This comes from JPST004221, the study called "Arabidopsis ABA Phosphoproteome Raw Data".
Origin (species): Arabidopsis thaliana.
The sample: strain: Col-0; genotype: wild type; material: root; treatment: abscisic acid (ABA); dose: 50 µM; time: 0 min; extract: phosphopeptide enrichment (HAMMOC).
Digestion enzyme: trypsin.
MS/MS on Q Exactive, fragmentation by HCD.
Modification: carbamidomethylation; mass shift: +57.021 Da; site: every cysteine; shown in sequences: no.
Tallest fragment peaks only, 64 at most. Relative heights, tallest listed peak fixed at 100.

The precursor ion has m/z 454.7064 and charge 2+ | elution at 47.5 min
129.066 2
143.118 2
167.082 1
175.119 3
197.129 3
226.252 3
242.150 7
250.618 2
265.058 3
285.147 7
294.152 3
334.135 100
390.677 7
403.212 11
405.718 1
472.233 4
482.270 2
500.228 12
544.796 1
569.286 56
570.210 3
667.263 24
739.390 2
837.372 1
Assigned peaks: 129.07 b2, 175.12 y1, 242.15 b3, 265.06 PS(ph) internal, 285.15 y5-H3PO4++, 334.14 y5++, 390.68 y6++, 403.21 y3, 405.72 precursor-H3PO4++, 472.23 y4-H3PO4, 569.29 y5-H3PO4, 570.21 y4, 667.26 y5, 739.39 y7-H3PO4, 837.37 y7
Candidate peptides:
1. AGLPS(ph)PMR (confidence 99%)
Elemental formula: C35H62N11O13PS; Intensity explained: 89%; Bonds covered: 6 of 7; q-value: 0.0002; Observed mass: 907.398 Da